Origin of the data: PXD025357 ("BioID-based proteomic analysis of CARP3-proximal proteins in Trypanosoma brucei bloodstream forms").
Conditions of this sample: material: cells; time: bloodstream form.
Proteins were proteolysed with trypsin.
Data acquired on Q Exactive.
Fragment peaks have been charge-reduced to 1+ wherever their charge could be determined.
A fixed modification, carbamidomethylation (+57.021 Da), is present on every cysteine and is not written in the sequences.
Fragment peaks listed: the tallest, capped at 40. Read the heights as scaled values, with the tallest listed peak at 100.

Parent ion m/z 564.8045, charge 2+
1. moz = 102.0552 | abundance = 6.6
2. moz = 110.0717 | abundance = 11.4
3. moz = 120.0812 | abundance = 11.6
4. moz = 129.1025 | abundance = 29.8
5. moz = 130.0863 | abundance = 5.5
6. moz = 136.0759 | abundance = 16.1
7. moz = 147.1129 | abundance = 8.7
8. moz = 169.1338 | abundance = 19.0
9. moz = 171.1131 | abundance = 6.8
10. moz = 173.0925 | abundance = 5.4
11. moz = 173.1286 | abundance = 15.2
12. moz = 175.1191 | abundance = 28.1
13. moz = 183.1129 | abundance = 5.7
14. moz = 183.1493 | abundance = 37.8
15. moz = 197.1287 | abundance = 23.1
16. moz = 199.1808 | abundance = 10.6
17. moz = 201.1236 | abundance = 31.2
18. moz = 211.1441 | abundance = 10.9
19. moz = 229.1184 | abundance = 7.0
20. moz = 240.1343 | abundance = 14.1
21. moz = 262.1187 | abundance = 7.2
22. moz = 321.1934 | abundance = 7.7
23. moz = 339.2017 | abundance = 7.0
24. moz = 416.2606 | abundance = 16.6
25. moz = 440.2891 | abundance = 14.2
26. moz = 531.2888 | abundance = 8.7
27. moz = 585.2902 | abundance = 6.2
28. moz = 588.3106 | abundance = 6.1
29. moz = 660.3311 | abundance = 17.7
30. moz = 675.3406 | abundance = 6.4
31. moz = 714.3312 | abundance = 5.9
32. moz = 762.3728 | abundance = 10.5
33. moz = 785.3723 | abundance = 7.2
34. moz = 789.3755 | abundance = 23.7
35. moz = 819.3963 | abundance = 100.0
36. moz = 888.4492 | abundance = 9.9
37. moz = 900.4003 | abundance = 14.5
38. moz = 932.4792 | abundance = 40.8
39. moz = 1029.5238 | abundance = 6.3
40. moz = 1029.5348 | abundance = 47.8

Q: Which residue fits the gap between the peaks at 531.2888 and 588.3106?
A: Observed 57.0218, residue mass 57.0215, matched to glycine (G).

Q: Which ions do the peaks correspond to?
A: 175.1191 [y(1)]; 416.2606 [y(4)]; 531.2888 [y(5)]; 588.3106 [y(6)]; 675.3406 [y(7)]; 762.3728 [y(8)]; 819.3963 [y(9)]; 932.4792 [y(10)]; 1029.5348 [y(11)]; 197.1287 [b(2)]; 169.1338 [a(2)]; 171.1131 [internal-IG]; 183.1493 [internal-PI-CO]; 211.1441 [internal-PI]

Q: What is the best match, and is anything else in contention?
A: VPIGSSGDGAIR (very high, 99%)

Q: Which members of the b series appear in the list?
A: b2.

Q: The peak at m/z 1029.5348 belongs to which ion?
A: For m/z 1029.5348, the assignment is y(11): the last 11 residues (PIGSSGDGAIR), charge 1+.

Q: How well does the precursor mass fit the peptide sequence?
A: The error is +0.9 ppm, given a calculated m/z of 564.8040.

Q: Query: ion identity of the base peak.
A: Peak at m/z 819.3963, assigned y(9): the last 9 residues (GSSGDGAIR), charge 1+.